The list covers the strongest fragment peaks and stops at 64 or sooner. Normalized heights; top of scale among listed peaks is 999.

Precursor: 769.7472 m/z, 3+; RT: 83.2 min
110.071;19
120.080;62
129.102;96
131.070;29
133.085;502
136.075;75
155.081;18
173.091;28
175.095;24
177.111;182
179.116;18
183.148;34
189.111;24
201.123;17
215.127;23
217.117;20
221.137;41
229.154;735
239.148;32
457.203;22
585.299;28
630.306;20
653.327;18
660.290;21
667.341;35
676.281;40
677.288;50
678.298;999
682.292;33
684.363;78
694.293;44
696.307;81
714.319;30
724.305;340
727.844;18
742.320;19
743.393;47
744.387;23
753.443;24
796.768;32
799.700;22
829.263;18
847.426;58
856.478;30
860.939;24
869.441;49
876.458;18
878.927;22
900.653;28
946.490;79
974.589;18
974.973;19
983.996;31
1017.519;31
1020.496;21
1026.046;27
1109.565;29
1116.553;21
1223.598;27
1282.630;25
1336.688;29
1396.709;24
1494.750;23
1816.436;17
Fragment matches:
mz,ion
136.075,imm. Y
229.154,y2
457.203,int(NDNL)
585.299,b5
667.341,b6-NH3
684.363,b6
847.426,b7
869.441,b15++
946.490,b8
974.973,b17-NH3++
1109.565,b9
1223.598,b10
1336.688,b11
1494.750,b13
Top hit: KNDNLVYVYNLGTKDVEIPL, very high
Molecular formula: C105H167N25O33
Intensity explained: 28%
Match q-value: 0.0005
Protein match: Laminin subunit alpha-4 (LAMA4, Q16363)
Organism: Homo sapiens
Residues whose order the peaks leave open: K1-L5, G12-T13, K14-D15, V16-I18, P19-L20

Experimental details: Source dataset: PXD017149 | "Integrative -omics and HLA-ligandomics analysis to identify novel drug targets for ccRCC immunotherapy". The sample was obtained from Homo sapiens. Conditions of this sample: material: tumor tissue; clinical group: clear cell renal cell carcinoma; extract: HLA class II peptides (Tü39 and L243 immunoprecipitation). The spectra come from peptides that were not subjected to protease digestion. Fragmentation by HCD; spectra measured on LTQ Orbitrap.